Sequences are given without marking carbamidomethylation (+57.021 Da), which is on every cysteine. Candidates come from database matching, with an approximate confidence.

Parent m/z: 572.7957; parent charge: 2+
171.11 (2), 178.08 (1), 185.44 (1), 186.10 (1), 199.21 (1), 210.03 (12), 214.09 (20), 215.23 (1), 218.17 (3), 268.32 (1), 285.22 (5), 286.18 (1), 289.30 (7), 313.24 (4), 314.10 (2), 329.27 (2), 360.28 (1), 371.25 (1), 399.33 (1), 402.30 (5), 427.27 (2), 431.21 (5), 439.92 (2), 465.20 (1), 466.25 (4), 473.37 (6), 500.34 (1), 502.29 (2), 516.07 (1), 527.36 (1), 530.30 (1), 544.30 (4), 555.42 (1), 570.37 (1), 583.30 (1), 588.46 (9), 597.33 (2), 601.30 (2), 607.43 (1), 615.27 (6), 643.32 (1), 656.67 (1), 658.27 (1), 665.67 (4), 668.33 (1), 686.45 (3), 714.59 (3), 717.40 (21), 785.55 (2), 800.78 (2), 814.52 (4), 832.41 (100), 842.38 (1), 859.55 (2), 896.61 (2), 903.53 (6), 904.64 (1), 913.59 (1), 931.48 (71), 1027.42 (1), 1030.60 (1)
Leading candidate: GGVVDEDALAAK - 0.99
Modified residues: none | Elemental formula: C48H81N13O19 | Calculated monoisotopic mass: 1143.5772 Da | Error: -0.3 ppm | Cleavages seen: 9 of 11
Fragment ions:
218.17 → y2
289.30 → y3
402.30 → y4
473.37 → y5
588.46 → y6
717.40 → y7
832.41 → y8
931.48 → y9
466.25 → y9²⁺
544.30 → y11²⁺
214.09 → b3
313.24 → b4
814.52 → y8-H2O
285.22 → a4

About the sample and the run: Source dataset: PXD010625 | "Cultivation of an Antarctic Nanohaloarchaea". Experimental condition: run type: fraction series; organism: Candidatus Nanohaloarchaeum antarcticus with Halorubrum lacusprofundi (enrichment co-culture); material: cells (whole cell protein extract); extract: SDS-PAGE gel slice, in-gel trypsin digest; fraction: gel slice 95-175 kDa. Digest: trypsin. Instrument | Orbitrap Fusion Lumos. Fragment masses are of low resolution, good to about 0.5 m/z.